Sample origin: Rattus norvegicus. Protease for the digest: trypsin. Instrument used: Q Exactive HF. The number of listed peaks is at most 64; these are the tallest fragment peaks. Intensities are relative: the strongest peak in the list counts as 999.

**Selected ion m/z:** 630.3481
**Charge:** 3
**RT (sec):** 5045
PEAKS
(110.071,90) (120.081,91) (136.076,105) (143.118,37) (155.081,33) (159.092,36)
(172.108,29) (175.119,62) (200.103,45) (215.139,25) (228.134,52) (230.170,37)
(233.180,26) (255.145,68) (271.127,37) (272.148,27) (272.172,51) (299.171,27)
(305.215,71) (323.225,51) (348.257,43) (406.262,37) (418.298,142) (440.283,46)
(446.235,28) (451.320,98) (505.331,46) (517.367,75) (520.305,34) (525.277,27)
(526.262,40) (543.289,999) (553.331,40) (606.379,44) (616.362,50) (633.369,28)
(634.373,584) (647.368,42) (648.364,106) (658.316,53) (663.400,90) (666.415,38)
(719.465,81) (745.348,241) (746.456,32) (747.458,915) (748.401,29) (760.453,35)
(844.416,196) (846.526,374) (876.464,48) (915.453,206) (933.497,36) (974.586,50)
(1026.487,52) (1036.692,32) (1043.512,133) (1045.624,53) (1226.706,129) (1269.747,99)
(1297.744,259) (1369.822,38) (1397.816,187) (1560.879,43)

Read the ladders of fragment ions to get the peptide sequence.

In neutral form, the 3+ precursor at m/z 630.3481 has a mass of 1888.022 Da.

y ions: C-terminus first, starting mass water plus a proton (19.018):
y1 175.119: +156.101 = R
y2 272.172: +97.053 = P
y4 446.235: +174.063 = a gap consistent with S + S
y5 543.289: +97.054 = P
y6 658.316: +115.027 = D
y7 745.348: +87.032 = S
y8 844.416: +99.068 = V
y9 915.453: +71.037 = A
y10 1043.512: +128.059 = Q
End of the y ladder to MH+: 845.52 = residues not identified by this step

Reading the b ions from the N-terminus, with a proton (1.007) as the start:
b1 418.298: +417.291 = L/I with the terminal +304.21
b2 505.331: +87.033 = S
b3 634.373: +129.042 = E
b4 747.458: +113.085 = L/I
b5 846.526: +99.068 = V
b6 974.586: +128.060 = Q
b7 1045.624: +71.038 = A

The steps fix (+304.21)-LSELVQAVSDP[174.063 Da]PR, where a mass stands for residues that they leave open. Read L as L or I.

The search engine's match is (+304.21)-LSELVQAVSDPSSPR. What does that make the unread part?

The gap of 174.063 is SS, calculated 174.064.
Peptide mass: 1888.023 Da (calculated).

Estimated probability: 0.99
Peak labels:
543.289 y5
747.458 b4
634.373 b3
846.526 b5
745.348 y7
915.453 y9
844.416 y8
418.298 b1
1043.512 y10
719.465 a4
305.215 whole tag
255.145 y2-NH3
175.119 y1
658.316 y6
1045.624 b7
228.134 internal VQ
1026.487 y10-NH3
272.172 y2
974.586 b6
616.362 b3-H2O
505.331 b2
200.103 internal QA
606.379 a3
526.262 y5-NH3
172.108 internal QA-CO
446.235 y4
525.277 y5-H2O
272.148 y5(2+)
299.171 internal VQA